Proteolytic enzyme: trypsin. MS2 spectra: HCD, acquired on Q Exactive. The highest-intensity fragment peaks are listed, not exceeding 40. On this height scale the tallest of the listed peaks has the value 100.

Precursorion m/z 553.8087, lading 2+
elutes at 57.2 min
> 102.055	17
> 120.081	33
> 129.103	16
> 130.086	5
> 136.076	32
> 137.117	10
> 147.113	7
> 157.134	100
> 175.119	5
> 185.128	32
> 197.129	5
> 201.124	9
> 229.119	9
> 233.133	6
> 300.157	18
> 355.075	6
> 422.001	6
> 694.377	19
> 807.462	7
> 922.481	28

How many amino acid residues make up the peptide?
Number of residues: 10.

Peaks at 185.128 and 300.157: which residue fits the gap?
That is a gap of 115.029, so it matches aspartate (D) (residue mass 115.027).

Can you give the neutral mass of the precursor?
It is 1105.603 Da, since (m/z − 1.00728) × 2 gives that value.

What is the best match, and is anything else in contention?
1. AIDLFTDAIK 0.85

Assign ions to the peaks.
157.134: a2+
120.081: immonium F
185.128: b2+
922.481: y8+
694.377: y6+
300.157: b3+
129.103: y1-H2O+
229.119: int. ID
201.124: int. ID-CO
807.462: y7+
147.113: y1+
130.086: y1-NH3+

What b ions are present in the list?
b2 and b3.

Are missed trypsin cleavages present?
Zero.

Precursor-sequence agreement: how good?
We calculate m/z 553.8082, so the error is +0.8 ppm.